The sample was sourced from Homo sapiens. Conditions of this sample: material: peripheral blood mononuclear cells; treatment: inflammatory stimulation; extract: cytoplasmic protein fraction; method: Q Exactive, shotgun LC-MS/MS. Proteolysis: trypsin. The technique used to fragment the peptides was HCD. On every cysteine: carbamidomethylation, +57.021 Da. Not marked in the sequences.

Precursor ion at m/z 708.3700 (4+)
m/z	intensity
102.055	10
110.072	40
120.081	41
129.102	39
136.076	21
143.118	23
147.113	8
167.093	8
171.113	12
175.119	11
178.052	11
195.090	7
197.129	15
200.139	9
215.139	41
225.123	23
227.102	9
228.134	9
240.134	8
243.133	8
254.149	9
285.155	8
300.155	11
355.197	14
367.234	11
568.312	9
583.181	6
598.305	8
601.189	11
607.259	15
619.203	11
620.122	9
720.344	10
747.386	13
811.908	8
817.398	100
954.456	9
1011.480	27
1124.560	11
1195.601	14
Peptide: ELGLN[+0.9840]PEKVNIEGGAIALGHPLGASGCR
Estimated probability: 40%
Alternative assignments: ELGLNPEKVN[+0.9840]IEGGAIALGHPLGASGCR (confidence 35%); ELGLNPEKVNIEGGAIALGHPLGASGCR via the M+1 peak (confidence 10%)
Species: Homo sapiens
Fragment assignments for the first candidate:
a1: 102.06
H immonium: 110.07
LG-CO internal: 143.12
LG internal: 171.11
y1: 175.12
NI-CO internal: 200.14
a2: 215.14
b2-H2O: 225.12
PE internal: 227.10
NI internal: 228.13
b2: 243.13
b3: 300.16
PEK internal: 355.20
PEKVN internal: 568.31
y12²⁺: 598.31
y6: 607.26
y7: 720.34
y16²⁺: 747.39
y17²⁺: 811.91
y8: 817.40
y9: 954.46
y10: 1011.48
y11: 1124.56
y12: 1195.60